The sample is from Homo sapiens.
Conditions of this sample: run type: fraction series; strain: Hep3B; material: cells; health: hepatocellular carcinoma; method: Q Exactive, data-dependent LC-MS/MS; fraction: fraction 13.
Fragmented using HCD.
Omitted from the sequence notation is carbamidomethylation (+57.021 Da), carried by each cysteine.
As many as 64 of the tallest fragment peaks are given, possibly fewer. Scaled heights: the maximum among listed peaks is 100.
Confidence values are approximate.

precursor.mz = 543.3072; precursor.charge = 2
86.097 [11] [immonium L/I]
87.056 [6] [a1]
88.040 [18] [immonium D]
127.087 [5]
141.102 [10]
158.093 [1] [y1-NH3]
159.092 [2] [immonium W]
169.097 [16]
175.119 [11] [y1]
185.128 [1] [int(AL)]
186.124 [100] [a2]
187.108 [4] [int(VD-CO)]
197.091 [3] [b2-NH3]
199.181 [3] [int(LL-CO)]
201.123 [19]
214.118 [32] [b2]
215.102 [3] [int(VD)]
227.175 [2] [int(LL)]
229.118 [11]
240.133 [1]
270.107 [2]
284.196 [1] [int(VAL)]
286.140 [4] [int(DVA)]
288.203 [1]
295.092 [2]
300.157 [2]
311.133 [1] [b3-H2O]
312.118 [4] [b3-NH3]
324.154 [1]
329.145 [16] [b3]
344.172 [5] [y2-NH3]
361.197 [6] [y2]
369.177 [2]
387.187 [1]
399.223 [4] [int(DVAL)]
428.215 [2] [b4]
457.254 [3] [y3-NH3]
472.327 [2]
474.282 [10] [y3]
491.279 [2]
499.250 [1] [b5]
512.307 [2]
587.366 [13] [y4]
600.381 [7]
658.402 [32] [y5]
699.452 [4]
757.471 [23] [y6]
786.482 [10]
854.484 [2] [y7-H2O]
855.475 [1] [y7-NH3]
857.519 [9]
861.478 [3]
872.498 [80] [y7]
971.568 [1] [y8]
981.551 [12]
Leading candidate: NVDVALLWR
Match confidence: near certain
Other candidates: -
Modifications: none | Calculated monoisotopic mass: 1084.6029 Da | Precursor mass error: -2.8 ppm | Share of listed intensity explained: 77% | Backbone bonds with an ion: 8 of 8 | Protein's organism: Homo sapiens | Observed mass: 1084.600 Da | Residues whose order the peaks leave open: none